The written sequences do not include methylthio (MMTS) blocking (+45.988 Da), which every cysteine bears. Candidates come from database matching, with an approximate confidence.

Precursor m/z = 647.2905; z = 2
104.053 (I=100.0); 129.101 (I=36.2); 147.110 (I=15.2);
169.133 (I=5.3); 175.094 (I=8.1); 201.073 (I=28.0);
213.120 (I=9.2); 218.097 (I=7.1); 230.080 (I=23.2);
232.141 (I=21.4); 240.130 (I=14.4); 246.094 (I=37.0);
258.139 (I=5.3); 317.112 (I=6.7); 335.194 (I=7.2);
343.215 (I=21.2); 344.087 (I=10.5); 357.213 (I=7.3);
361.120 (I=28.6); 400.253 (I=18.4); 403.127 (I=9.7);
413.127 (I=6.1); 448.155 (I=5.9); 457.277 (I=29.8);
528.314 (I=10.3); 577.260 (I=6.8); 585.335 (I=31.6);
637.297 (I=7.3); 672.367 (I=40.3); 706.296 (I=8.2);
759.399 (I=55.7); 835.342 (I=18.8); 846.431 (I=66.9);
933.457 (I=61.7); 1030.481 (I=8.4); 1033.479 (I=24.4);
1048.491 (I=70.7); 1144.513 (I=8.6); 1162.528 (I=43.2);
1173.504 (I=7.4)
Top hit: MNDSSSSGAGGPVK - very strong
Modifications: none; Formula: C50H84N16O22S; Monoisotopic mass: 1292.5667 Da; Bond coverage: 11 of 13; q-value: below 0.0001; Organism: Gallus gallus; Neutral mass: 1292.566 Da
Interpreted peaks: 104.053 -> immonium M, 129.101 -> y1-H2O, 147.110 -> y1, 218.097 -> a2, 246.094 -> b2, 344.087 -> b3-NH3, 361.120 -> b3, 400.253 -> y4, 448.155 -> b4, 457.277 -> y5, 528.314 -> y6, 585.335 -> y7, 672.367 -> y8, 759.399 -> y9, 846.431 -> y10, 933.457 -> y11, 1030.481 -> y12-H2O, 1048.491 -> y12, 1144.513 -> y13-H2O, 1162.528 -> y13

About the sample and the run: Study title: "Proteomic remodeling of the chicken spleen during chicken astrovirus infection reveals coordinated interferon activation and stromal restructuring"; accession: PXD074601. Sample from Gallus gallus. Experimental condition: strain: specific-pathogen-free White Leghorn; material: spleen; time: 4 days post-infection. The digest was prepared with trypsin. What were the spectra measured on? Q Exactive.